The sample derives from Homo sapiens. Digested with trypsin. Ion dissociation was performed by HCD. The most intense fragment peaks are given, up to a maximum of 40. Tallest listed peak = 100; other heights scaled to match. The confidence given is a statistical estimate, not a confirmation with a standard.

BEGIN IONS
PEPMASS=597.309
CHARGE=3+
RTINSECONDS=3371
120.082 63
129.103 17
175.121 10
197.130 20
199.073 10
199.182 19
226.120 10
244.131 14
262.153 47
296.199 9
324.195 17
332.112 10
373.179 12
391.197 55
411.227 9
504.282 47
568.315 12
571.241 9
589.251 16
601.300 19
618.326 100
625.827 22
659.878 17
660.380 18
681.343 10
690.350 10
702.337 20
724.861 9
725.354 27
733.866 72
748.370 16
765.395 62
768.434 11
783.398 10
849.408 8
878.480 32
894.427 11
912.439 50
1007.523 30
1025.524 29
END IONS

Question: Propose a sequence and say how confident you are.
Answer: (-17.03)-QIVSEDKELFNLESR
Certainty: 99%

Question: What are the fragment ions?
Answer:
m/z 120.082: F immonium
m/z 175.121: y1
m/z 197.130: a2
m/z 244.131: y4-NH3++
m/z 262.153: y2
m/z 296.199: a3
m/z 324.195: b3
m/z 332.112: int. SED
m/z 391.197: y3
m/z 411.227: b4
m/z 504.282: y4
m/z 568.315: y9++
m/z 601.300: y5-NH3
m/z 618.326: y5
m/z 625.827: y10++
m/z 681.343: y11-H2O++
m/z 690.350: y11++
m/z 724.861: y12-H2O++
m/z 725.354: y12-NH3++
m/z 733.866: y12++
m/z 748.370: y6-NH3
m/z 765.395: y6
m/z 783.398: b7
m/z 878.480: y7
m/z 894.427: b8-H2O
m/z 912.439: b8
m/z 1007.523: y8
m/z 1025.524: b9

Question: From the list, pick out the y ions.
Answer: y1, y2, y3, y4, y5, y6, y7, y8, y9, y10, y11 and y12.